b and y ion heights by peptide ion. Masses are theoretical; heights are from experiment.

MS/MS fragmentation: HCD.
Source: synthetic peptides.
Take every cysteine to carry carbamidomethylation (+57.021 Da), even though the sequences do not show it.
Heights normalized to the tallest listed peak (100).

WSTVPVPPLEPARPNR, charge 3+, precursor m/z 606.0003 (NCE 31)
175.119;3.6 = y1
274.119;5.2 = b2
355.706;1.5 = y6++
375.166;4.9 = b3
386.215;2.1 = y3
474.235;1.2 = b4
525.296;4.7 = y9++
573.823;86.1 = y10++
623.357;5.2 = y11++
671.883;100.0 = y12++
710.406;3.3 = y6
721.417;5.7 = y13++
771.941;9.1 = y14++
815.457;7.7 = y15++
839.448;0.9 = y7
1049.585;2.4 = y9
1146.638;4.4 = y10
1342.759;0.8 = y12

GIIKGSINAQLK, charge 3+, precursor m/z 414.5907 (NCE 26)
147.113;12.6 = y1
171.113;24.6 = b2
230.150;2.0 = y4++
260.197;22.4 = y2
284.197;5.0 = b3
287.171;5.3 = y5++
388.255;11.9 = y3
412.292;1.2 = b4
459.293;54.1 = y4
479.788;68.6 = y9++
536.330;80.1 = y10++
556.345;75.7 = b6
573.336;100.0 = y5
669.429;13.5 = b7
686.420;4.9 = y6
773.452;6.8 = y7
783.472;3.6 = b8
830.473;94.1 = y8
958.568;6.1 = y9

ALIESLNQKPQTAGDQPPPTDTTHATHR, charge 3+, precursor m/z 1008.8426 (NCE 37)
175.119;18.6 = y1
185.128;35.6 = b2
298.213;15.4 = b3
311.164;2.5 = y5++
312.178;3.6 = y2
412.212;1.8 = y7++
413.226;10.9 = y3
427.255;7.3 = b4
469.726;1.8 = y8++
484.263;14.5 = y4
514.287;9.1 = b5
520.249;5.5 = y9++
568.776;37.3 = y10++
617.302;100.0 = y11++
621.322;15.2 = y5
627.371;3.0 = b6
665.829;38.8 = y12++
722.369;10.9 = y6
741.414;2.7 = b7
823.417;42.7 = y7
869.473;4.5 = b8
938.444;13.1 = y8
1014.480;3.4 = y19++
1039.492;10.2 = y9
1078.528;2.3 = y20++
1136.544;53.0 = y10
1199.578;1.5 = y22++
1233.597;69.3 = y11
1330.650;45.1 = y12
1364.158;1.4 = y25++
1394.764;1.2 = b13
1458.708;3.5 = y13
1566.812;2.8 = b15
1630.757;2.3 = y15
1694.871;2.2 = b16
1701.794;1.4 = y16

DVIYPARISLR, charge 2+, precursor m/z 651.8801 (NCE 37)
175.119;69.3 = y1
215.103;95.5 = b2
288.203;3.8 = y2
322.714;1.9 = y5++
328.187;40.9 = b3
375.235;6.6 = y3
406.759;27.4 = y7++
488.290;26.8 = y8++
491.250;1.7 = b4
508.282;4.4 = b9++
544.832;19.2 = y9++
594.367;100.0 = y10++
715.457;2.1 = y6
812.510;31.4 = y7
815.441;5.0 = b7
928.525;1.7 = b8
975.573;12.1 = y8
1015.557;6.1 = b9
1088.657;4.0 = y9
1128.641;7.5 = b10

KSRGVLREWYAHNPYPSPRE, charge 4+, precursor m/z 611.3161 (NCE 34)
148.060;7.1 = y1
293.153;6.9 = y5++
304.162;0.5 = y2
372.235;0.8 = b3
374.685;1.0 = y6++
399.259;1.0 = b7++
401.214;4.9 = y3
423.211;3.4 = y7++
425.903;0.5 = b10+++
429.257;0.8 = b4
449.582;1.2 = b11+++
463.780;1.3 = b8++
488.246;4.0 = y4
495.269;21.6 = b12+++
533.283;72.1 = b13+++
556.820;1.0 = b9++
565.634;16.1 = b14+++
585.299;100.0 = y5
619.988;1.5 = b15+++
638.352;7.6 = b10++
652.339;1.0 = b16+++
673.870;44.4 = b11++
742.399;31.2 = b12++
748.362;5.9 = y6
799.421;30.7 = b13++
845.415;20.9 = y7
929.479;1.0 = b15++
959.458;1.2 = y8

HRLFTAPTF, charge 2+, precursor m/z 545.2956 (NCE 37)
166.086;26.7 = y1
267.134;25.6 = y2
277.664;2.0 = b4++
294.167;13.9 = b2
328.187;11.1 = b5++
363.706;20.7 = b6++
364.187;23.5 = y3
407.251;3.0 = b3
412.232;5.2 = b7++
435.224;1.6 = y4
462.756;1.0 = b8++
554.320;8.1 = b4
655.367;24.3 = b5
726.405;100.0 = b6
823.457;1.2 = b7
924.505;3.9 = b8
952.525;2.4 = y8

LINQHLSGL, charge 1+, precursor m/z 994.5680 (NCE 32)
227.175;15.0 = b2
341.218;14.0 = b3
469.277;18.8 = b4
526.298;43.0 = y5
606.336;100.0 = b5
719.420;66.3 = b6
768.400;19.8 = y7
806.452;21.2 = b7
863.473;10.9 = b8
881.484;8.2 = y8